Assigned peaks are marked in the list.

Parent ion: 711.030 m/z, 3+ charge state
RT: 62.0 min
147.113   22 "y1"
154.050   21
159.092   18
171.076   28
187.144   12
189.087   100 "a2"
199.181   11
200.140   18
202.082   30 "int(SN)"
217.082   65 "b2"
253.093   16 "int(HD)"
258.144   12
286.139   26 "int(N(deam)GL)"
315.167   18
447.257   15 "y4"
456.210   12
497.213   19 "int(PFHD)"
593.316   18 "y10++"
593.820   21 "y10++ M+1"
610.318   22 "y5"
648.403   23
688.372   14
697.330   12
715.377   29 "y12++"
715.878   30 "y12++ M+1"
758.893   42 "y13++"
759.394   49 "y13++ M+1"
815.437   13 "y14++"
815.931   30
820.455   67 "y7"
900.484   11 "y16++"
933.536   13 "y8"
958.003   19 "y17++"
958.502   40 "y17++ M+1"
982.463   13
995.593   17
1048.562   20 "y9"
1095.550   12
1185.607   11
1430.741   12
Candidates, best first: {"SEN(deam)GLISPFHDIPLYSNVK": 0.98}
Modified residues: deamidation on N3; Calculated monoisotopic mass: 2130.0633 Da; Bonds covered: 12 of 18; Protein match: Inorganic pyrophosphatase (LOC103505878, A0A1S3CV85); Protein's organism: Diaphorina citri; Neutral mass: 2130.068 Da

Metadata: The biological material was derived from Diaphorina citri. Digested with trypsin. Mass spectrometer: Q Exactive.